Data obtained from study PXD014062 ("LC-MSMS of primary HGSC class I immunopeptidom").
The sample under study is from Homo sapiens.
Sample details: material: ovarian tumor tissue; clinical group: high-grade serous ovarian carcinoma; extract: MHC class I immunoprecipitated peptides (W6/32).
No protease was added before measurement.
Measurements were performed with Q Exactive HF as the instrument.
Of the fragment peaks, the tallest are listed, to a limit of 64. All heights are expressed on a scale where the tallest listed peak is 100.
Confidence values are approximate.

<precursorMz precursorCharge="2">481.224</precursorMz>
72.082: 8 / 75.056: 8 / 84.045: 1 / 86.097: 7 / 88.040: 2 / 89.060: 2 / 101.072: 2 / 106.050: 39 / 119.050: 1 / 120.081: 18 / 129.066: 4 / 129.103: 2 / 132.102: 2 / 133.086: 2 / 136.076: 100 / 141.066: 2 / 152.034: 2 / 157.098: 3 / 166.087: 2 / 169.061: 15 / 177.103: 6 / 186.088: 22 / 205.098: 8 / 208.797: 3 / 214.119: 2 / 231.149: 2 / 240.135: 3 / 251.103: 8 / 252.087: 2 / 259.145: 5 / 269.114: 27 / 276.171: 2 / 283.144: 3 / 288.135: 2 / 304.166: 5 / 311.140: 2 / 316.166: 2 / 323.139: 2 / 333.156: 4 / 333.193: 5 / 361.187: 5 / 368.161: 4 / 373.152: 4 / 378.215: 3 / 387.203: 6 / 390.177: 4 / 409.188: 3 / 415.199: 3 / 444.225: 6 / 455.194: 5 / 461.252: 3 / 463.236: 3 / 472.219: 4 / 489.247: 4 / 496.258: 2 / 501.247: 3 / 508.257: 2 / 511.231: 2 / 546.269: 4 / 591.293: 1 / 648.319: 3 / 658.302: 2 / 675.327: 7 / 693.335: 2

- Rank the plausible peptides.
  GQFGVGFYS
Assignment confidence: 0.99

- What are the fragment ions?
  y1 106.050
y2 269.114
b2 186.088
b3 333.156
b4 390.177
b5 489.247
b6 546.269
b7 693.335
y1-18 88.040
y2-18 251.103
y4-18 455.194
b2-17 169.061
b4-17 373.152
b7-18 675.327
a5 461.252
prec-18^2+ 472.219
int(GV-28) 129.103
int(GV) 157.098
int(FG-28) 177.103
int(FG) 205.098
int(GVG) 214.119
int(FY-28) 283.144
int(FGV) 304.166
int(FY) 311.140
int(FGVG) 361.187
int(GFY) 368.161
immonium V 72.082
immonium Q-17 84.045
immonium Q 101.072
immonium F 120.081
immonium Y 136.076

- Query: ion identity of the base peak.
  The identity of the m/z 136.076 peak is immonium Y: the immonium ion of tyrosine.

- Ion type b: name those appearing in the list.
  b2, b3, b4, b5, b6 and b7.

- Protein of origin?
  Heat shock protein HSP 90-alpha (HSP90AA1, P07900), residues 132 to 140; it is shared, with other genes numbering 4.

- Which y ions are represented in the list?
  y1 and y2.